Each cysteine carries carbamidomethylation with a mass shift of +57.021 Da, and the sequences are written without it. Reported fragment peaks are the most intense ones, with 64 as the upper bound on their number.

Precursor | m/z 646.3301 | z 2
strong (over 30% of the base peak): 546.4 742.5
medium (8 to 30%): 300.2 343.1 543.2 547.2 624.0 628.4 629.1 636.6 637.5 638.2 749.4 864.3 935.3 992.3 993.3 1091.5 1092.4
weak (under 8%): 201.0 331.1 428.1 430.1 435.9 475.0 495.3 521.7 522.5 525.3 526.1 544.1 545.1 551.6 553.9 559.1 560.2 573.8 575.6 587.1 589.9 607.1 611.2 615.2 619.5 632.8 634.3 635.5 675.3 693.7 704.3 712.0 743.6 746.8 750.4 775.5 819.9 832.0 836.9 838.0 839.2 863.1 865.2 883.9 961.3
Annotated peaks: 331.1: y3 +SPK, 749.4: y7, 864.3: y8 +D, 935.3: y9 +A, 992.3: y10 +G, 1091.5: y11 +V, 546.4: y11^2, 201.0: b2 +SI, 300.2: b3 +V, 428.1: b5 +GA, 543.2: b6 +D, 961.3: b10, 634.3: y6-H2O, 637.5: precursor-H2O^2, 638.2: precursor-NH3^2, 750.4: y7 isotope, 865.2: y8 isotope, 993.3: y10 isotope, 1092.4: y11 isotope
Sequence: SIVGADPASYSPK
Match probability: 0.99
Modified residues: none
Elemental formula: C57H90N14O20
Bonds covered: 6 of 12
Order taken from the database: S1-I2, P7-Y10, S11-K13

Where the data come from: The peptides come from proteins digested with trypsin. The fragmentation method was CID. Fragment m/z values are accurate only to about 0.5.